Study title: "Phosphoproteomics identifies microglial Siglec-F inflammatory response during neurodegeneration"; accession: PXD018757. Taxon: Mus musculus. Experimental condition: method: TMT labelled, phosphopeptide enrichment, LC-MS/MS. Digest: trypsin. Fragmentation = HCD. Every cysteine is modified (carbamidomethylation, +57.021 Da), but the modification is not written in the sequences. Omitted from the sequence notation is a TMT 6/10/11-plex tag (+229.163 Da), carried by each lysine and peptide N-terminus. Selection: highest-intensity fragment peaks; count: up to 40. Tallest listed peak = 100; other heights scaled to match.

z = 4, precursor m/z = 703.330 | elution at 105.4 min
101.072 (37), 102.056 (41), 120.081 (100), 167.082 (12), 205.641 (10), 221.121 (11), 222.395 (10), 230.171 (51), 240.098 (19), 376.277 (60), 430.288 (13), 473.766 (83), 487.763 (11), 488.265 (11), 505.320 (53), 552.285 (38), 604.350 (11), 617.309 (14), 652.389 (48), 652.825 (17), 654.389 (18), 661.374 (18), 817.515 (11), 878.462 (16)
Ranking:
1. SLSSGFS[Phospho]PEEAQQQDEEFEK - 90%
Modified residues: phosphorylation on S7
Formula: C112[13C]8H183N26[15N]2O47P
Monoisotopic mass: 2809.2737 Da
Explained intensity: 61%
Backbone bonds with an ion: 6 of 19
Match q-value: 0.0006
From protein: 182 kDa tankyrase-1-binding protein (Tnks1bp1, P58871)
Position in protein: 974-993
Species: Mus musculus
Order not fixed by the main ion series: S1-L2, F6-E17
Assignments:
ion	m/z
y1	376.277
y2	505.320
y3	652.389
b2	430.288
b4	604.350
b5	661.374
Q immonium	101.072
E immonium	102.056
F immonium	120.081
tag ion	230.171